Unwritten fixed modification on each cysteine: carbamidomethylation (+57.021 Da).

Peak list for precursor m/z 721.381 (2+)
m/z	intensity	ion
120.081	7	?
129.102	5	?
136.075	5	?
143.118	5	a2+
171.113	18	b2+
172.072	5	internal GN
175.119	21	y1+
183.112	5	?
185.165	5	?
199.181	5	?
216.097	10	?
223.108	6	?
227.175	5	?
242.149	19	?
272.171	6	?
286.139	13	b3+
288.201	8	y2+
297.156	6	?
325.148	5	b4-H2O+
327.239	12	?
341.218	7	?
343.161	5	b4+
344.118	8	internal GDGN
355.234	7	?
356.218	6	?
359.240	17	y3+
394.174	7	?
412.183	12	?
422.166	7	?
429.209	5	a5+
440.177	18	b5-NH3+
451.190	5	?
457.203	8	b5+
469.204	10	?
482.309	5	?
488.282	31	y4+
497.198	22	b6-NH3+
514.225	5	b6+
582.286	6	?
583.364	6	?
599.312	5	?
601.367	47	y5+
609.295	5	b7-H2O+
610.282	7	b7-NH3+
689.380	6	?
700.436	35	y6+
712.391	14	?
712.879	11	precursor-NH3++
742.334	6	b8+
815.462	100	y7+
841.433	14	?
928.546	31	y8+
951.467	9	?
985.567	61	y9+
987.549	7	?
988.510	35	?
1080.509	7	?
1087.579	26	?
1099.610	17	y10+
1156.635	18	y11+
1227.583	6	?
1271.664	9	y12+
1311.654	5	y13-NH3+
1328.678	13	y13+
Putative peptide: LGDGNGLDVIEAIR 0.90

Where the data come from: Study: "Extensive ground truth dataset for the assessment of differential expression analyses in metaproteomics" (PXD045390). The peptides come from proteins digested with trypsin. Acquired on Orbitrap Exploris 480 with HCD.